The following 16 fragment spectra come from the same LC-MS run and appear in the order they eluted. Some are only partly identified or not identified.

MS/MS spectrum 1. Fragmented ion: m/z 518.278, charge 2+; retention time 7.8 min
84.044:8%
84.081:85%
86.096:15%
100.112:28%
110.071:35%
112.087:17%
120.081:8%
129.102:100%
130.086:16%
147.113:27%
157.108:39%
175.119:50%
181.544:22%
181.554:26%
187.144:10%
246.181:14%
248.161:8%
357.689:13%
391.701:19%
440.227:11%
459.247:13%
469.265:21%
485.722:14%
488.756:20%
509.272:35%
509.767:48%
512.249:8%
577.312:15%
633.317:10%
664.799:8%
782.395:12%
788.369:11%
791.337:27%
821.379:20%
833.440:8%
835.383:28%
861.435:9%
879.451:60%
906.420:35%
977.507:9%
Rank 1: RPPPEHFR (very strong)
Chemical formula: C47H70N16O11; Calculated monoisotopic mass: 1034.5410 Da; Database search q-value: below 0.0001; Stretches of unproven order: P3-E5
Ion assignments: 84.04: immonium E-H2O; 110.07: immonium H; 112.09: immonium R-NH3; 120.08: immonium F; 157.11: y1-H2O; 175.12: y1; 357.69: b6 2+; 391.70: y6 2+; 440.23: y7 2+; 459.25: y3; 509.27: precursor-H2O 2+; 509.77: precursor-NH3 2+; 577.31: b5; 782.40: y6; 833.44: a7; 861.44: b7; 879.45: y7

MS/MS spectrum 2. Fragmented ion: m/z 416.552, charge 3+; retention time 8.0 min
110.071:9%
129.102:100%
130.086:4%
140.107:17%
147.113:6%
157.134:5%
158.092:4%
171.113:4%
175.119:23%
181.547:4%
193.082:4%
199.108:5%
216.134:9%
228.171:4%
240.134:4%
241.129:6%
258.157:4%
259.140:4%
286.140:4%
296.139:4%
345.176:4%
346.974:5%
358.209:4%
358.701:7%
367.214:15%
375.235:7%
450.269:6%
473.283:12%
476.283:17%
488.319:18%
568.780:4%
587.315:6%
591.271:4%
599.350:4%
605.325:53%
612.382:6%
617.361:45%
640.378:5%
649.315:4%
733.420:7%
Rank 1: C[+57.0215]STPEEIKKR (weak)
Ion assignments: 158.09: y1-NH3; 175.12: y1; 450.27: y7 2+

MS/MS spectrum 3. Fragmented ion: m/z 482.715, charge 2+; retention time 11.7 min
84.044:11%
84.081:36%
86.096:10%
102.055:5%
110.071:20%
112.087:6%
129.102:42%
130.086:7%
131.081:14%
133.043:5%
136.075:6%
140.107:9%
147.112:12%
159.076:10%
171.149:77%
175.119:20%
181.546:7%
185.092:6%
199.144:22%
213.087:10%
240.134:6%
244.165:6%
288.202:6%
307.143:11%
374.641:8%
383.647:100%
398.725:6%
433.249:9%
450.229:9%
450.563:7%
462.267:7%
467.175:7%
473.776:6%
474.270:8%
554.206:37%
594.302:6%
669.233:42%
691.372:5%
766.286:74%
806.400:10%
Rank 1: VVPDSC[+57.0215]C[+57.0215]K (very strong)
Chemical formula: C38H65N11O14S2; Calculated monoisotopic mass: 963.4154 Da; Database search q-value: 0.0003; Stretches of unproven order: none
Ion assignments: 84.08: immonium K-NH3; 129.10: y1-H2O; 130.09: y1-NH3; 133.04: immonium C(cam); 147.11: y1; 171.15: a2; 185.09: PD-CO internal; 199.14: b2; 213.09: PD internal; 307.14: y2; 374.64: y6-H2O 2+; 383.65: y6 2+; 467.18: y3; 554.21: y4; 669.23: y5; 766.29: y6

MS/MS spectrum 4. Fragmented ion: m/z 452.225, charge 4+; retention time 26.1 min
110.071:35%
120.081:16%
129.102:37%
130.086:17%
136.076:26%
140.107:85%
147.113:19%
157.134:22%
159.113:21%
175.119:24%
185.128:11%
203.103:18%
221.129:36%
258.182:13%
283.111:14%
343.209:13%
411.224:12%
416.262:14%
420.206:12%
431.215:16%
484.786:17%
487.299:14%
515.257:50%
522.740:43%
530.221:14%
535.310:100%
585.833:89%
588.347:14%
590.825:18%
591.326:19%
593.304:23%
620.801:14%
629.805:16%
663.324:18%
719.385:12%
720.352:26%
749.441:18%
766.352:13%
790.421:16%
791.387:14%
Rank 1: SVGRDEREDITHTYK (strong)
Chemical formula: C75H120N24O28; Calculated monoisotopic mass: 1804.8704 Da; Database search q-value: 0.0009; Stretches of unproven order: S1-D5, E6-D9, I10-T11, T13-Y14
Ion assignments: 110.07: immonium H; 129.10: y1-H2O; 130.09: y1-NH3; 136.08: immonium Y; 147.11: y1; 159.11: a2; 411.22: y3; 420.21: b11 3+; 431.22: y10 3+; 515.26: b5; 522.74: b9 2+; 530.22: DERE internal; 620.80: b11-H2O 2+; 629.81: b11 2+

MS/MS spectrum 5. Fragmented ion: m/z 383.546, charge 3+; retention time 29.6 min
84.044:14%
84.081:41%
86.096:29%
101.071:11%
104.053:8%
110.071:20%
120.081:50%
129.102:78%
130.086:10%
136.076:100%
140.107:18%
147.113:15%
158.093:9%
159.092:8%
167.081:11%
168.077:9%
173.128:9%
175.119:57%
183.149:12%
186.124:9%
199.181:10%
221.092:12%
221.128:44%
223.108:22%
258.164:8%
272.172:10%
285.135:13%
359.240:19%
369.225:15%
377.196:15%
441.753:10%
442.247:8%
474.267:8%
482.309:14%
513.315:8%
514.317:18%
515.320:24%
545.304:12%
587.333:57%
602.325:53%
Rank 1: TFQGKPIMAR (strong)
Chemical formula: C51H85N15O13S; Calculated monoisotopic mass: 1147.6172 Da; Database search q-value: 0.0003; Stretches of unproven order: T1-K5, P6-I7, M8-A9
Ion assignments: 84.04: immonium Q-NH3; 84.08: immonium K-NH3; 86.10: immonium L/I; 101.07: immonium Q; 104.05: immonium M; 120.08: immonium F; 158.09: y1-NH3; 175.12: y1; 221.13: a2; 377.20: y3; 442.25: y8-NH3 2+; 587.33: y5

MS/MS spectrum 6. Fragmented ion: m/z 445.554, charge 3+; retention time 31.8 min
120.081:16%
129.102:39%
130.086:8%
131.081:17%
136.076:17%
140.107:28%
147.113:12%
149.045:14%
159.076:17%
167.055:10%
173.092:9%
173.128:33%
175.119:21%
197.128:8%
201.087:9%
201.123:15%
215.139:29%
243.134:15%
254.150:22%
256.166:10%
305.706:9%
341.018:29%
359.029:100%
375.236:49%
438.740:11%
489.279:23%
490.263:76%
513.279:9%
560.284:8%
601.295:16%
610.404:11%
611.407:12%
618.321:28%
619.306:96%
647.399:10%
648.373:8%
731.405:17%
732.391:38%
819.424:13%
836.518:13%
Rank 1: TNQDAMETLRR (strong)
Chemical formula: C52H91N19O20S; Calculated monoisotopic mass: 1333.6408 Da; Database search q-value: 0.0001; Stretches of unproven order: T1-N2, Q3-D4, A5-R10
Ion assignments: 175.12: y1; 438.74: y7 2+; 560.28: y9 2+
Likely also present: ASLENSLR, 2+, precursor 445.24. Ions: 159.08: b2; 375.24: y3; 489.28: y4; 618.32: y5; 731.41: y6

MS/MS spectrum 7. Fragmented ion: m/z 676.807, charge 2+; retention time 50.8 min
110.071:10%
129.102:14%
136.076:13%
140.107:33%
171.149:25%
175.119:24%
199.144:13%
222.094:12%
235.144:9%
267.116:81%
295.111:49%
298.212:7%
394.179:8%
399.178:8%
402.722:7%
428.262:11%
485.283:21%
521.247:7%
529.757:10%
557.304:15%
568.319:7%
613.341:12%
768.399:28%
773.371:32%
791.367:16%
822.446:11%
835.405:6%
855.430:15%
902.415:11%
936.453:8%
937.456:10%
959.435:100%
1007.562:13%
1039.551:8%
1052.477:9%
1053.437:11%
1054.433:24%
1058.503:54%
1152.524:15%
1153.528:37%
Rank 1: MYVGEC[+57.0215]QGPGVR (very strong)
Chemical formula: C56H89N17O18S2; Calculated monoisotopic mass: 1351.6013 Da; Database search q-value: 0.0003; Stretches of unproven order: M1-Y2, P9-V11
Ion assignments: 136.08: immonium Y; 175.12: y1; 267.12: a2; 295.11: b2; 394.18: b3; 428.26: y4; 485.28: y5; 521.25: y10-NH3 2+; 529.76: y10 2+; 613.34: y6; 773.37: y7; 902.42: y8; 959.44: y9; 1058.50: y10

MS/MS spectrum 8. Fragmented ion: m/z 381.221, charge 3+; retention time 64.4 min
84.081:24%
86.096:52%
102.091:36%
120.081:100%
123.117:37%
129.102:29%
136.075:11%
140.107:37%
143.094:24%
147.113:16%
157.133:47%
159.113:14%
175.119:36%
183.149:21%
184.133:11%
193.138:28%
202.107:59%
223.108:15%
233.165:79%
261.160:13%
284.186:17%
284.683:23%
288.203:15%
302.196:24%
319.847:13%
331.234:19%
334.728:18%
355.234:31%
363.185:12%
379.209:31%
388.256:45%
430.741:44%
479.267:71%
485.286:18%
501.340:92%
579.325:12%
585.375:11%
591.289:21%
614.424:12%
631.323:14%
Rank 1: ALPLRPDGFR (very strong)
Chemical formula: C52H84N16O13; Calculated monoisotopic mass: 1140.6404 Da; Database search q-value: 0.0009; Stretches of unproven order: A1-L2, L4-R5, P6-D7, G8-F9
Ion assignments: 86.10: immonium L/I; 120.08: immonium F; 157.13: a2; 175.12: y1; 319.85: y8 3+; 379.21: y3; 430.74: y7 2+; 479.27: y8 2+; 579.33: PLRPD internal; 591.29: y5

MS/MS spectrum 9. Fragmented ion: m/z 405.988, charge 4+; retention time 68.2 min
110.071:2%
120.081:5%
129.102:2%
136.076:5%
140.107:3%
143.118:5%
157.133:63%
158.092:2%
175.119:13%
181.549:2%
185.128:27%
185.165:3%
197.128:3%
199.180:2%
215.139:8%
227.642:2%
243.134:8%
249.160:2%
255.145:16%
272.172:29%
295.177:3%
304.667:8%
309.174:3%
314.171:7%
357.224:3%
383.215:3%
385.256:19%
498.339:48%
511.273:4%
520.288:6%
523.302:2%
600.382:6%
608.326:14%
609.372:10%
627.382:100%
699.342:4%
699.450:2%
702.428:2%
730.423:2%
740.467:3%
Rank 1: VTRYPILGIPQAHR (strong)
Chemical formula: C74H121N23O18; Calculated monoisotopic mass: 1619.9260 Da; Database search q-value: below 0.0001; Stretches of unproven order: V1-R3, L7-I9, A12-H13
Ion assignments: 110.07: immonium H; 136.08: immonium Y; 158.09: y1-NH3; 175.12: y1; 304.67: y5 2+; 309.17: b5 2+; 357.22: b3; 383.22: y3; 511.27: y4; 520.29: b4; 608.33: y5; 702.43: a6; 730.42: b6

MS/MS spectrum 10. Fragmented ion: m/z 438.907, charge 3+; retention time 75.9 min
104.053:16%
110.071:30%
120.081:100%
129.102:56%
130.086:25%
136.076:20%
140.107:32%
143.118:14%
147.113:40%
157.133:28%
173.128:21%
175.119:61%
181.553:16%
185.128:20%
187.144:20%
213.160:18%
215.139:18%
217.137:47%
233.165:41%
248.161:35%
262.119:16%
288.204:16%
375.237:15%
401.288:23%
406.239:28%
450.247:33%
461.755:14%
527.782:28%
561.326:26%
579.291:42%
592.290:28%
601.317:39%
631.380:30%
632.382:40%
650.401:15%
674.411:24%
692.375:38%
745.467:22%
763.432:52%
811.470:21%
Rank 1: LFNEHIEALTK (very strong)
Chemical formula: C60H95N15O18; Calculated monoisotopic mass: 1313.6980 Da; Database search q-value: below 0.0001; Stretches of unproven order: N3-E4, E7-L9
Ion assignments: 110.07: immonium H; 120.08: immonium F; 129.10: y1-H2O; 130.09: y1-NH3; 147.11: y1; 233.17: a2; 248.16: y2; 406.24: y7 2+; 461.76: y8-H2O 2+; 527.78: y9 2+; 561.33: y5; 601.32: y10 2+; 674.41: y6; 811.47: y7

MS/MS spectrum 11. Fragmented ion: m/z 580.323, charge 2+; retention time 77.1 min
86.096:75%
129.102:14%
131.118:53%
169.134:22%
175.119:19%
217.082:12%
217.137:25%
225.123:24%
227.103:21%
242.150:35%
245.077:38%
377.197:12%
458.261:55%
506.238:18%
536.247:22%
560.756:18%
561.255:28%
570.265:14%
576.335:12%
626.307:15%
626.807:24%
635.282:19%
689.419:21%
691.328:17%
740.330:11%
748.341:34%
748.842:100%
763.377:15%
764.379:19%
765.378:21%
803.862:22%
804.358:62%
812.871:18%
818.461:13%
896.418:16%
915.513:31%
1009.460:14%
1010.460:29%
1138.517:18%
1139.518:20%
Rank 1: LMPEIVATASK (strong)
Chemical formula: C51H90N12O16S; Calculated monoisotopic mass: 1158.6318 Da; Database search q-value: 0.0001; Stretches of unproven order: L1-M2, V6-K11
Ion assignments: 86.10: immonium L/I; 129.10: y1-H2O; 217.14: a2; 458.26: y9 2+; 576.34: y6; 689.42: y7; 818.46: y8; 915.51: y9
Likely also present: LQDEIQNMKEEMAR, 3+, precursor 578.94. Ions: 175.12: y1; 242.15: b2; 377.20: y3; 506.24: y4; 635.28: y5; 763.38: y6

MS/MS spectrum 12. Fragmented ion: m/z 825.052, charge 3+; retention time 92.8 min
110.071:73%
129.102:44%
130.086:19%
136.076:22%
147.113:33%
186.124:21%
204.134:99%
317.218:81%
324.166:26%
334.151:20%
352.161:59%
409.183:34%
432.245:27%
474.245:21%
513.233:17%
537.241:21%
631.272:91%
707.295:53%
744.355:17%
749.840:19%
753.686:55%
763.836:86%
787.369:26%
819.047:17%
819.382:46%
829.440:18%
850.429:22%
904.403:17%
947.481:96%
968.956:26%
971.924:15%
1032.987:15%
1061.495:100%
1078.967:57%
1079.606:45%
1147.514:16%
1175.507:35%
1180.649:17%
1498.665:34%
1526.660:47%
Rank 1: [+42.0106]-ATHGQTC[+57.0215]ARPMC[+57.0215]IPPSYADLGK (very strong)
Chemical formula: C104H165N31O33S3; Calculated monoisotopic mass: 2472.1348 Da; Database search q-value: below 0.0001; Stretches of unproven order: T6-R9, P10-C12, P15-S16, Y17-A18
Ion assignments: 110.07: immonium H; 129.10: y1-H2O; 130.09: y1-NH3; 136.08: immonium Y; 147.11: y1; 186.12: y2-H2O; 204.13: y2; 317.22: y3; 324.17: a3; 334.15: b3-H2O; 352.16: b3; 409.18: b4; 432.25: y4; 474.25: y9 2+; 513.23: b9 2+; 537.24: b5; 631.27: PPSYAD internal; 707.30: b12 2+; 753.69: y20 3+; 763.84: b13 2+; 787.37: y21 3+; 819.05: precursor-H2O 3+; 819.38: precursor-NH3 3+; 850.43: y8; 904.40: b16 2+; 947.48: y9; 968.96: y17 2+; 1032.99: y18 2+; 1061.50: y19 2+; 1078.97: b19 2+; 1498.67: a13; 1526.66: b13

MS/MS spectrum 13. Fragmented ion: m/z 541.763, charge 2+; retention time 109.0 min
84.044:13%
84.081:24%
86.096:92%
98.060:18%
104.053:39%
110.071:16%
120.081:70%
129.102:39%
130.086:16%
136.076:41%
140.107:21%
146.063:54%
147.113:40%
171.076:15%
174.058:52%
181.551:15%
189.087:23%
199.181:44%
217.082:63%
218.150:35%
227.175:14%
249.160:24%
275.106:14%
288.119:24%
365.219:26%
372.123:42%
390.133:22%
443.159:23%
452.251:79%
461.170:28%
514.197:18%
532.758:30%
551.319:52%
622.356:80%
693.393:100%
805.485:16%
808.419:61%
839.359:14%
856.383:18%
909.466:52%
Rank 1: [+42.0106]-MTDAAVSFAK (very strong)
Chemical formula: C47H75N11O16S; Calculated monoisotopic mass: 1081.5114 Da; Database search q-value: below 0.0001; Stretches of unproven order: none
Ion assignments: 84.08: immonium K-NH3; 104.05: immonium M; 120.08: immonium F; 129.10: y1-H2O; 130.09: y1-NH3; 146.06: a1; 147.11: y1; 174.06: b1; 189.09: TD-CO internal; 217.08: TD internal; 218.15: y2; 275.11: b2; 288.12: TDA internal; 365.22: y3; 372.12: b3-H2O; 390.13: b3; 443.16: b4-H2O; 452.25: y4; 461.17: b4; 514.20: b5-H2O; 532.76: precursor-H2O 2+; 551.32: y5; 622.36: y6; 693.39: y7; 808.42: y8; 909.47: y9

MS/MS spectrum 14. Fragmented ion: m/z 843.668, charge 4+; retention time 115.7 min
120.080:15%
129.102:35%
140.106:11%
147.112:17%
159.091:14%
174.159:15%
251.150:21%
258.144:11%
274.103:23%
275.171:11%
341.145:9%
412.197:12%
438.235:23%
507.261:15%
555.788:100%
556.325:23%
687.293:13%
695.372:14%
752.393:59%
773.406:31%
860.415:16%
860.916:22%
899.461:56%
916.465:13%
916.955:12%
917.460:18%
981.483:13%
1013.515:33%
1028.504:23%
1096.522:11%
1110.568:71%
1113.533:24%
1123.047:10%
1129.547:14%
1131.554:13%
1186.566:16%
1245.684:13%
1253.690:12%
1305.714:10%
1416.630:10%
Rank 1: LKEYSETEKEAPWQIQETAPPSSWPQVGR (weak)
Ion assignments: 159.09: immonium W; 412.20: PWQ internal; 507.26: y9 2+; 555.79: y10 2+; 556.33: y5; 860.42: b14 2+; 860.92: b14 2+ isotope; 916.47: y8; 916.96: b15 2+; 917.46: b15 2+ isotope; 1013.52: y9; 1110.57: y10; 1123.05: b19-NH3 2+; 1131.55: b19 2+

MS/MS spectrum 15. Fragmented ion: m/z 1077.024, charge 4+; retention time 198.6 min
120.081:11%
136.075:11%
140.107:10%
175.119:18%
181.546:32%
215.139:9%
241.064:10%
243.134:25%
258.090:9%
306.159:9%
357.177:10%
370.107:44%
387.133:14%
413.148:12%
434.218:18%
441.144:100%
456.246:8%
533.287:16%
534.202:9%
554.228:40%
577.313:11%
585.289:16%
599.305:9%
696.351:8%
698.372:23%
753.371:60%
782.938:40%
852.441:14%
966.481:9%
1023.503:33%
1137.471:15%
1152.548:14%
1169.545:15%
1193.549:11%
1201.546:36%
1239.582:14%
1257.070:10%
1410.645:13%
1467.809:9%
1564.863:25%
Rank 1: IEIENVPC[+57.0215]EFVQNFDPHYPIILGGLGNSEGNVGYVQMR (strong)
Chemical formula: C192H290N50O59S2; Calculated monoisotopic mass: 4304.0671 Da; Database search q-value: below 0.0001; Stretches of unproven order: I1-E2, I3-N5, P7-L25, G26-N27
Ion assignments: 120.08: immonium F; 136.08: immonium Y; 175.12: y1; 215.14: a2; 243.13: b2; 306.16: y2; 357.18: IEN internal; 387.13: PC[+57.0215]E internal; 434.22: y3; 456.25: IENV internal; 533.29: y4; 534.20: PC[+57.0215]EF internal; 599.31: b5; 696.35: y5; 698.37: b6; 753.37: y6; 852.44: y7; 966.48: y8; 1023.50: y9; 1152.55: y10; 1239.58: y11; 1410.65: y13

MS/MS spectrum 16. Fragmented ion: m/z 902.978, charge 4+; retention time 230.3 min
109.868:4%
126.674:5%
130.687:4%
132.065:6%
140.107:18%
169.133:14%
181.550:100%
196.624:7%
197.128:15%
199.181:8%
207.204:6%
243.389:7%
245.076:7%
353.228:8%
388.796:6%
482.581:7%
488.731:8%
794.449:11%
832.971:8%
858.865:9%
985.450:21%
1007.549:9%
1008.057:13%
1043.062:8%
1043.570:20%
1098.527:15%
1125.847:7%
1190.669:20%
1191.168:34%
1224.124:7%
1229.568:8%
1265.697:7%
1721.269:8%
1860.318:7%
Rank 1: ILDDEAAQELMPVVAGAVFTLTAHLSQAVLTEQK (weak)
Ion assignments: 199.18: a2; 985.45: b9; 1007.55: y19 2+; 1008.06: y19 2+ isotope; 1043.06: y20 2+; 1098.53: b10; 1190.67: y23 2+; 1191.17: y23 2+ isotope; 1229.57: b11

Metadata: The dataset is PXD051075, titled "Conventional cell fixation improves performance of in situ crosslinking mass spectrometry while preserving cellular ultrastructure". Species in the dataset: Escherichia coli and Homo sapiens. The sample: strain: A549; material: cells; treatment: 4% formaldehyde fixation; dose: 1 mM labeling reagent; time: 30 min labeling; medium: Ham's F-12K with 10% FBS. The proteins underwent trypsin digestion. How were the spectra acquired? On Orbitrap Eclipse, using HCD.